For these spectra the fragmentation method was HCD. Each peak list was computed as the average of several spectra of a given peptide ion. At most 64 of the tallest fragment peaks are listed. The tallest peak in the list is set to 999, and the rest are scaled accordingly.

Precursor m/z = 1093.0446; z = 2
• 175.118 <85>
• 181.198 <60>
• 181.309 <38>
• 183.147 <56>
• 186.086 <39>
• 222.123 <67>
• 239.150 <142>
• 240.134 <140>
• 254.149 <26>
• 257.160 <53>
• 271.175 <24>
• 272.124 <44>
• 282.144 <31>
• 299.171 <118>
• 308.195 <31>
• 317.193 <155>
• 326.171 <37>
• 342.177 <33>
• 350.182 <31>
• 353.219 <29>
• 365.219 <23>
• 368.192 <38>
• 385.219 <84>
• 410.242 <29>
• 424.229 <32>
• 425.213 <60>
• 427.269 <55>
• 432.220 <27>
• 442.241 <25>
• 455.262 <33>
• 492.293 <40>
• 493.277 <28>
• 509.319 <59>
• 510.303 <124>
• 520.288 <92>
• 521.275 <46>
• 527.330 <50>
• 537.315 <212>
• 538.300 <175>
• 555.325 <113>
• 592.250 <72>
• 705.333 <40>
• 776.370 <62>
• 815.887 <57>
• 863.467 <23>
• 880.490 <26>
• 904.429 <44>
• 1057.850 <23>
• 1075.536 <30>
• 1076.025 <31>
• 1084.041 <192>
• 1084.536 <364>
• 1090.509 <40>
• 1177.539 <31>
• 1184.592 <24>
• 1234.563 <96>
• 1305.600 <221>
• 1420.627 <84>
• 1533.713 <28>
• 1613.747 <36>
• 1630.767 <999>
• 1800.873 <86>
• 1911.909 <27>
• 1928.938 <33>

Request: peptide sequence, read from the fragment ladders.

Precursor m/z 1093.0446, charge 2+, neutral mass 2184.075 Da.

In the y series, reading runs from the C-terminus and begins at water plus a proton (19.018):
y1 175.118: +156.100 = R
y3 317.193: +142.075 = maybe A + A
y4 432.220: +115.027 = D
y(n) 592.250: +160.030 = a gap, perhaps C + G
y(n) 705.333: +113.083 = L/I
y(n) 776.370: +71.037 = A
y(n) 904.429: +128.059 = Q
y(n) 1090.509: +186.080 = W
y(n) 1177.539: +87.030 = S
y(n) 1234.563: +57.024 = G
y(n) 1305.600: +71.037 = A
y(n) 1420.627: +115.027 = D
y(n) 1533.713: +113.086 = L/I
y(n) 1630.767: +97.054 = P
y(n) 1800.873: +170.106 = a gap, perhaps A + V, or G + L/I
y(n) 1928.938: +128.065 = Q
Taking the last y ion from MH+ leaves 256.14 = a gap, perhaps K + Q

Series: b; read from: N-terminus; start: a proton (1.007):
b2 257.160: +256.153 = a gap, perhaps K + Q
b3 385.219: +128.059 = Q
b4 442.241: +57.022 = G
b5 555.325: +113.084 = L/I
b(n) 880.490: +325.165 = a gap, left open

Together the steps give (256.153 Da)QGLPLDAGSWQAL(160.030 Da)D(142.075 Da)R, with each open stretch written as its mass. Each L may be isoleucine.

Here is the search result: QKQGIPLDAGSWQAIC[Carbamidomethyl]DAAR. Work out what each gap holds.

256.153 = QK (calculated 256.154)
160.030 = C[Carbamidomethyl] (calculated 160.031)
142.075 = AA (calculated 142.074)
The whole peptide comes to 2184.075 Da, against 2184.075 measured.

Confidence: almost certain, 99%
Fragment ions:
175.118  y1
186.086  int. QG
239.150  b2-H2O
240.134  b2-NH3
257.160  b2
299.171  int. QGI
317.193  y3
326.171  int. PLD
368.192  b3-NH3
385.219  b3
424.229  b4-H2O
425.213  b4-NH3
427.269  int. KQGI
432.220  y4
442.241  b4
527.330  a5
537.315  b5-H2O
538.300  b5-NH3
555.325  b5
592.250  y5
705.333  y6
776.370  y7
815.887  y15^2+
863.467  b8-NH3
880.490  b8
904.429  y8
1084.041  precursor-H2O^2+
1084.536  precursor-NH3^2+
1090.509  y9
1177.539  y10
1234.563  y11
1305.600  y12
1420.627  y13
1533.713  y14
1613.747  y15-NH3
1630.767  y15
1800.873  y17
1911.909  y18-NH3
1928.938  y18